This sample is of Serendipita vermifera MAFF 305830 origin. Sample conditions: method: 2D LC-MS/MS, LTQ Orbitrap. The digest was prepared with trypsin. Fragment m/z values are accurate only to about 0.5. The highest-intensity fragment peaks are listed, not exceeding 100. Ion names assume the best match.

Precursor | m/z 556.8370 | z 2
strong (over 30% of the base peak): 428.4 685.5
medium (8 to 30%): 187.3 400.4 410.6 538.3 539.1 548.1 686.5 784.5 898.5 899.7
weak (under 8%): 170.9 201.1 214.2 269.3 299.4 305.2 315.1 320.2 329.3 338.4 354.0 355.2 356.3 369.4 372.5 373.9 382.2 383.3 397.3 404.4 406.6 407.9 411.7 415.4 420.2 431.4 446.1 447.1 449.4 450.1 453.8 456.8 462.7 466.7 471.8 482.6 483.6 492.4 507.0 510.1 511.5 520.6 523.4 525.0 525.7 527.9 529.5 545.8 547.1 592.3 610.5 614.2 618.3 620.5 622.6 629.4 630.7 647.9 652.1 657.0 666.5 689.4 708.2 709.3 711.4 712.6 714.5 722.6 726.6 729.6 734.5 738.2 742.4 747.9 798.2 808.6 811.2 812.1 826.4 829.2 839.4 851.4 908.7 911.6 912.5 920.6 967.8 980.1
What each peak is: 305.2 y3; 404.4 y4; 685.5 y7; 784.5 y8; 898.5 y9; 428.4 b4; 620.5 b6-H2O; 187.3 a2; 400.4 a4; 548.1 precursor-H2O++; 686.5 y7 isotope; 899.7 y9 isotope
Putative peptide: LTNVPIAVGTK, secure, 98%
PTMs: none; Chemical formula: C50H89N13O15; Calculated mass: 1111.6601 Da; Precursor error: -0.6 ppm; Intensity explained: 44%; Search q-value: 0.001; Species: Serendipita vermifera; Neutral mass: 1111.659 Da; Residues whose order the peaks leave open: L1-T2, P5-A7, G9-K11